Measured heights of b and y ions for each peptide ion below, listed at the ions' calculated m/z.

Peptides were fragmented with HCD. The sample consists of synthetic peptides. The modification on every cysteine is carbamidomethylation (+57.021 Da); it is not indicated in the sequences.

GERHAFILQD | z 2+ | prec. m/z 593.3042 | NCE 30
134.0448; 3% "y1"
187.0713; 2% "b2"
262.1034; 60% "y2"
276.1379; 2% "b5(2+)"
343.1725; 7% "b3"
349.6721; 55% "b6(2+)"
375.1874; 23% "y3"
406.2141; 100% "b7(2+)"
462.7561; 62% "b8(2+)"
480.2314; 8% "b4"
488.2715; 2% "y4"
526.7855; 42% "b9(2+)"
551.2685; 18% "b5"
698.3369; 60% "b6"
811.4210; 95% "b7"
924.5050; 91% "b8"

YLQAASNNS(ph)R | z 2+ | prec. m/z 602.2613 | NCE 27
175.1190; 48% "y1"
277.1547; 58% "b2"
364.6398; 7% "y6(2+)"
405.2133; 55% "b3"
464.1877; 27% "y8(2+)"
476.2504; 27% "b4"
547.2875; 11% "b5"
570.2032; 9% "y4"
657.2352; 56% "y5"
728.2723; 64% "y6"
799.3094; 100% "y7"
927.3680; 22% "y8"

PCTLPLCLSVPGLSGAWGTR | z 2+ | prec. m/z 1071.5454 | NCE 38
175.1190; 9% "y1"
258.0907; 63% "b2"
333.1881; 4% "y3"
359.1384; 76% "b3"
472.2224; 13% "b4"
519.2674; 6% "y4"
590.3045; 3% "y5"
647.3260; 5% "y6"
734.3580; 8% "y7"
847.4421; 3% "y8"
904.4636; 5% "y9"
1001.5163; 100% "y10"
1100.5847; 12% "y11"
1187.6167; 30% "y12"
1300.7008; 13% "y13"
1460.7314; 12% "y14"
1573.8156; 4% "y15"
1670.8683; 31% "y16"

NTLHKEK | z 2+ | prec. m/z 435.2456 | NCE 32
147.1128; 35% "y1"
216.0979; 55% "b2"
271.1583; 13% "y4(2+)"
276.1554; 23% "y2"
327.7003; 18% "y5(2+)"
329.1819; 6% "b3"
378.2242; 36% "y6(2+)"
404.2504; 53% "y3"
466.2408; 13% "b4"
541.3093; 100% "y4"
594.3358; 10% "b5"
654.3933; 79% "y5"
723.3784; 13% "b6"
755.4410; 19% "y6"

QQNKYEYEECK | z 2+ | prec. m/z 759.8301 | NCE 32
147.1128; 22% "y1"
257.1244; 12% "b2"
307.1435; 100% "y2"
371.1674; 8% "b3"
436.1860; 26% "y3"
499.2623; 2% "b4"
542.2407; 2% "b8(2+)"
565.2286; 24% "y4"
574.7501; 7% "y8(2+)"
631.7715; 5% "y9(2+)"
662.3256; 2% "b5"
695.8008; 2% "y10(2+)"
728.2920; 43% "y5"
791.3682; 2% "b6"
857.3345; 38% "y6"
954.4316; 2% "b7"
1020.3979; 65% "y7"
1083.4741; 2% "b8"
1148.4928; 16% "y8"
1212.5167; 2% "b9"
1262.5358; 28% "y9"
1372.5474; 3% "b10"
1390.5944; 1% "y10"